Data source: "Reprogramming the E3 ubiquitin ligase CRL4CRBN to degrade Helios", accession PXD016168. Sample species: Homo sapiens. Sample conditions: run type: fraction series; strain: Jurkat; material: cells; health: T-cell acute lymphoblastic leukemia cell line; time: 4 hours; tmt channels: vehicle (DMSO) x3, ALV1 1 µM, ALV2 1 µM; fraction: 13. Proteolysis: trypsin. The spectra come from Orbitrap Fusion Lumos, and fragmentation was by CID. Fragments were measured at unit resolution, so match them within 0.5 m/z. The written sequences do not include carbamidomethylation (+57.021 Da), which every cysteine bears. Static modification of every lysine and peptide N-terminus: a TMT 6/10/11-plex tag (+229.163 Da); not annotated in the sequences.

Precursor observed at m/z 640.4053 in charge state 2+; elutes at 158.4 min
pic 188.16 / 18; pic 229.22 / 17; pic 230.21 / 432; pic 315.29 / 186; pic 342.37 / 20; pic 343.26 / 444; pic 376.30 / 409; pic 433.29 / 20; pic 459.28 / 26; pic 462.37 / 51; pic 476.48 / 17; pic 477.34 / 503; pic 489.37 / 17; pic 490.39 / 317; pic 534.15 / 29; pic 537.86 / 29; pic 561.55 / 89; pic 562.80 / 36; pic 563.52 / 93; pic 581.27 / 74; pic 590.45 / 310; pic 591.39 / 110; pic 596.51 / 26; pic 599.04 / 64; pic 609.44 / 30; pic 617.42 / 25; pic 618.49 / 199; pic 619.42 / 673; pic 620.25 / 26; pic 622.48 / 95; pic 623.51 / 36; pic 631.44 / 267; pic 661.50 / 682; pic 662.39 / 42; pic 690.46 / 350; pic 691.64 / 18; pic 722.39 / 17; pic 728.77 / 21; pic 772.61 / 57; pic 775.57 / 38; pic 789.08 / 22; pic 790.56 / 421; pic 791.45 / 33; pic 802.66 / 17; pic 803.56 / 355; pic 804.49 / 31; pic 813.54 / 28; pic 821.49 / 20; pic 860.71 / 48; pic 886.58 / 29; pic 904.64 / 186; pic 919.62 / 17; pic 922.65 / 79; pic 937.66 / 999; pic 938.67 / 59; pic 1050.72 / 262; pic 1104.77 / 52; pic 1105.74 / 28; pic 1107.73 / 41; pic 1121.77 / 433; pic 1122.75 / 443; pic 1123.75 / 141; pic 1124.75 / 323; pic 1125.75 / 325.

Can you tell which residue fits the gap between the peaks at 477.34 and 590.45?
The step is 113.11; leucine or isoleucine (L/I) has residue mass 113.08 and matches it.

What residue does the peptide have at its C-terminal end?
Residue: lysine (K).

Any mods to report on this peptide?
No reportable modification.

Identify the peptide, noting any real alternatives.
LFEALTK
Posterior probability: 0.99
Lower-ranked matches: none found

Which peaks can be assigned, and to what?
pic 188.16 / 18 [none]; pic 229.22 / 17 [none]; pic 230.21 / 432 [none]; pic 315.29 / 186 [a1]; pic 342.37 / 20 [none]; pic 343.26 / 444 [b1]; pic 376.30 / 409 [y1]; pic 433.29 / 20 [none]; pic 459.28 / 26 [y2-H2O]; pic 462.37 / 51 [a2]; pic 476.48 / 17 [none]; pic 477.34 / 503 [y2]; pic 489.37 / 17 [none]; pic 490.39 / 317 [b2]; pic 534.15 / 29 [none]; pic 537.86 / 29 [none]; pic 561.55 / 89 [none]; pic 562.80 / 36 [none]; pic 563.52 / 93 [none]; pic 581.27 / 74 [none]; pic 590.45 / 310 [y3]; pic 591.39 / 110 [none]; pic 596.51 / 26 [none]; pic 599.04 / 64 [none]; pic 609.44 / 30 [none]; pic 617.42 / 25 [none]; pic 618.49 / 199 [none]; pic 619.42 / 673 [b3]; pic 620.25 / 26 [b3 isotope]; pic 622.48 / 95 [none]; pic 623.51 / 36 [none]; pic 631.44 / 267 [p-H2O++]; pic 661.50 / 682 [y4]; pic 662.39 / 42 [y4 isotope]; pic 690.46 / 350 [b4]; pic 691.64 / 18 [b4 isotope]; pic 722.39 / 17 [none]; pic 728.77 / 21 [none]; pic 772.61 / 57 [y5-H2O]; pic 775.57 / 38 [a5]; pic 789.08 / 22 [none]; pic 790.56 / 421 [y5]; pic 791.45 / 33 [y5 isotope]; pic 802.66 / 17 [none]; pic 803.56 / 355 [b5]; pic 804.49 / 31 [b5 isotope]; pic 813.54 / 28 [none]; pic 821.49 / 20 [none]; pic 860.71 / 48 [none]; pic 886.58 / 29 [b6-H2O]; pic 904.64 / 186 [b6]; pic 919.62 / 17 [y6-H2O]; pic 922.65 / 79 [none]; pic 937.66 / 999 [y6]; pic 938.67 / 59 [y6 isotope]; pic 1050.72 / 262 [none]; pic 1104.77 / 52 [none]; pic 1105.74 / 28 [none]; pic 1107.73 / 41 [none]; pic 1121.77 / 433 [none]; pic 1122.75 / 443 [none]; pic 1123.75 / 141 [none]; pic 1124.75 / 323 [none]; pic 1125.75 / 325 [none].

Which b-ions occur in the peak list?
b1, b2, b3, b4, b5 and b6.

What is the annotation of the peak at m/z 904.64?
For m/z 904.64, the assignment is b6: the first 6 residues (LFEALT), charge 1+.

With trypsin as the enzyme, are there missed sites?
No missed cleavages.

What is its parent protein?
tRNA pseudouridine(38/39) synthase (PUS3, Q9BZE2), residues 93 to 99.